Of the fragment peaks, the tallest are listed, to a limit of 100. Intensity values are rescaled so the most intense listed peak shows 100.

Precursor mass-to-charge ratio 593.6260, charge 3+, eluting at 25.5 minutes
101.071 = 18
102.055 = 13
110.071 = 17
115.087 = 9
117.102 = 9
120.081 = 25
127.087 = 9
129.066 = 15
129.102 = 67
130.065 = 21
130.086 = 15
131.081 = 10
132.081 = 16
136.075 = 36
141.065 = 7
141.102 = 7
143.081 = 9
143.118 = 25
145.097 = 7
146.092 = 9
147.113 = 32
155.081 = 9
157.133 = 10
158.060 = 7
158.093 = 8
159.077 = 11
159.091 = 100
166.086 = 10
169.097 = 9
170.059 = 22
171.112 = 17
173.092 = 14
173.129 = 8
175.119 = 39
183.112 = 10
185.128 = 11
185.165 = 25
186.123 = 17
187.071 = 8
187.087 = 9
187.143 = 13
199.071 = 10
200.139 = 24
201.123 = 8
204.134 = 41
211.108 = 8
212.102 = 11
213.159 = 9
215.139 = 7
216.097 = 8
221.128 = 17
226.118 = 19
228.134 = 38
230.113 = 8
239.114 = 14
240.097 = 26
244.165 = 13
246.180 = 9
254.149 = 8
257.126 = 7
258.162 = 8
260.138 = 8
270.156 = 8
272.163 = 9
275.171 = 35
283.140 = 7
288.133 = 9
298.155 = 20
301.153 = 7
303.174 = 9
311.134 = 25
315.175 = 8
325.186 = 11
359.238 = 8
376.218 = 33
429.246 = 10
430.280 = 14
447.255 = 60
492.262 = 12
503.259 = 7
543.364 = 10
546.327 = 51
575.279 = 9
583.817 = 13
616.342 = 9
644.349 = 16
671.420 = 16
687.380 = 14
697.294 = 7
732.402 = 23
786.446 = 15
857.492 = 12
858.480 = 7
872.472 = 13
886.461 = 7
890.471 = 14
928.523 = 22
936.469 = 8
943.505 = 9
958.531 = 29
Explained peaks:
147.113,y1
204.134,y2
275.171,y3
376.218,y4
447.255,y5
546.327,y6
732.402,y7
890.471,y9
158.093,b2^2
129.102,y1-18
130.086,y1-17
186.123,y2-18
429.246,y5-18
943.505,y10-18
298.155,b2-17
257.126,b4-18^2
212.102,int. GTA-18
230.113,int. GTA
102.055,E immonium
159.091,W immonium
Interpretation: WKESEGTAGTWVATAGK
Match probability: 0.99
Molecular formula: C79H119N21O26
Calculated mass: 1777.8635 Da
Share of listed intensity explained: 35%
Bond coverage: 9 of 16
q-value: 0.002
Measured neutral mass: 1777.856 Da
Residues whose order the peaks leave open: W1-K2, E3-A8, G9-T10

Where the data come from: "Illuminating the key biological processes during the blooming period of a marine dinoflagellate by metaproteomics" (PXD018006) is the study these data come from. The sample was obtained from Prorocentrum donghaiense. Sample conditions: material: cells (field phytoplankton); setting: coastal sea, dinoflagellate bloom area; extract: tryptic peptides, high-pH reversed-phase fraction. Enzymatic digestion was performed using trypsin. Mass spectrometer Q Exactive HF, fragmentation HCD.